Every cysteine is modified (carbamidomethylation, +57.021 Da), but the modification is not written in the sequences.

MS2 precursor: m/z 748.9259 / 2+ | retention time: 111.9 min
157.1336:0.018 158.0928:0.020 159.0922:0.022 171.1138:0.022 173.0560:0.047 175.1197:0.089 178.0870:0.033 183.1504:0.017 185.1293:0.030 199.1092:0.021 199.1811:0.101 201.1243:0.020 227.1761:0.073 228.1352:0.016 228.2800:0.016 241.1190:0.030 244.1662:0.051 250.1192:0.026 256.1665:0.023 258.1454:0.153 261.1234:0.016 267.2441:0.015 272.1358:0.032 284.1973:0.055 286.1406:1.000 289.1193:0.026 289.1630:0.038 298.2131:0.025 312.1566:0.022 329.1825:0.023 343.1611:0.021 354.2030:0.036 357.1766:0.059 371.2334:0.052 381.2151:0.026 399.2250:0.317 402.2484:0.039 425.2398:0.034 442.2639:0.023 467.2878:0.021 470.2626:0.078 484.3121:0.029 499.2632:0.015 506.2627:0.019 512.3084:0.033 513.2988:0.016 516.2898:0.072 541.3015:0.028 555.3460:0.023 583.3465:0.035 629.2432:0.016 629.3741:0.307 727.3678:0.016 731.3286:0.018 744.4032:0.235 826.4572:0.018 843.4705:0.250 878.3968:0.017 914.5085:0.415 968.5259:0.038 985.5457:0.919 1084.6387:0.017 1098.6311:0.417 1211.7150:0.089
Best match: DGLLIAAVDLNLNR - 99%
PTMs: none | Monoisotopic mass: 1495.8358 Da | Cleavages seen: 12 of 13 | From protein: Beta-ureidopropionase (100329149, D2Y5R5) | Location: 337-350 | Measured neutral mass: 1495.837 Da | Order not fixed by the main ion series: D1-G2
Assigned peaks:
157.1336:0.018 [internal IA-CO] 158.0928:0.020 [y1-NH3] 159.0922:0.022 [?] 171.1138:0.022 [internal GL] 173.0560:0.047 [b2] 175.1197:0.089 [y1] 178.0870:0.033 [?] 183.1504:0.017 [?] 185.1293:0.030 [internal IA] 199.1092:0.021 [?] 199.1811:0.101 [internal LL-CO] 201.1243:0.020 [?] 227.1761:0.073 [internal LL] 228.1352:0.016 [internal LN] 228.2800:0.016 [?] 241.1190:0.030 [?] 244.1662:0.051 [?] 250.1192:0.026 [?] 256.1665:0.023 [internal IAA] 258.1454:0.153 [a3] 261.1234:0.016 [?] 267.2441:0.015 [?] 272.1358:0.032 [y2-NH3] 284.1973:0.055 [internal GLL] 286.1406:1.000 [b3] 289.1193:0.026 [?] 289.1630:0.038 [y2] 298.2131:0.025 [internal LIA] 312.1566:0.022 [?] 329.1825:0.023 [?] 343.1611:0.021 [internal DLN] 354.2030:0.036 [?] 357.1766:0.059 [internal AAVD] 371.2334:0.052 [?] 381.2151:0.026 [b4-H2O] 399.2250:0.317 [b4] 402.2484:0.039 [y3] 425.2398:0.034 [?] 442.2639:0.023 [?] 467.2878:0.021 [?] 470.2626:0.078 [?] 484.3121:0.029 [a5] 499.2632:0.015 [y4-NH3] 506.2627:0.019 [?] 512.3084:0.033 [b5] 513.2988:0.016 [?] 516.2898:0.072 [y4] 541.3015:0.028 [y10-NH3^2] 555.3460:0.023 [?] 583.3465:0.035 [b6] 629.2432:0.016 [?] 629.3741:0.307 [y5] 727.3678:0.016 [?] 731.3286:0.018 [?] 744.4032:0.235 [y6] 826.4572:0.018 [?] 843.4705:0.250 [y7] 878.3968:0.017 [?] 914.5085:0.415 [y8] 968.5259:0.038 [y9-NH3] 985.5457:0.919 [y9] 1084.6387:0.017 [?] 1098.6311:0.417 [y10] 1211.7150:0.089 [y11]

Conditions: Sample source (organism): Bombyx mori. Recorded for this sample: material: whole animal; time: pupa, day 3 post-pupation; stage: pupa. Digestion was done with trypsin. Fragmentation by HCD; spectra measured on Orbitrap Exploris 480.